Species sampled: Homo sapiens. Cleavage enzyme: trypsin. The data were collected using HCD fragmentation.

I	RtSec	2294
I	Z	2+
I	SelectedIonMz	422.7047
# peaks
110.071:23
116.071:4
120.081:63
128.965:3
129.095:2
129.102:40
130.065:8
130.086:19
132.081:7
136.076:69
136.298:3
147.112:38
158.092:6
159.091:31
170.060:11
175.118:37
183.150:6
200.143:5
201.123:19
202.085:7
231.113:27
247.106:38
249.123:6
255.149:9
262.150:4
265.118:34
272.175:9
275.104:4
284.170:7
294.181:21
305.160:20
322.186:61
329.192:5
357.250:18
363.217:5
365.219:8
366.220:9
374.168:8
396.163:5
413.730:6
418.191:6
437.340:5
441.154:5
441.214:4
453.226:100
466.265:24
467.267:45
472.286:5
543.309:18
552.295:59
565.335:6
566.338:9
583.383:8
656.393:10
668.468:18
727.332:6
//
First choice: EYVMFR
Estimated confidence: 0.95
Alternative assignments: nothing close
Modified residues: none | Calculated mass: 843.3949 Da | Mass error: -0.1 ppm | Bonds covered: 4 of 5 | From protein: F-box only protein 5 (FBXO5, Q9UKT4) | Position in protein: 317-322 | Organism: Homo sapiens | Observed mass: 843.395 Da | Order taken from the database: E1-Y2
Peak assignments: 453.226 -> y3 | 136.076 -> imm. Y | 120.081 -> imm. F | 322.186 -> y2 | 552.295 -> y4 | 175.118 -> y1 | 265.118 -> a2 | 305.160 -> y2-NH3 | 374.168 -> b3-H2O | 158.092 -> y1-NH3 | 275.104 -> b2-H2O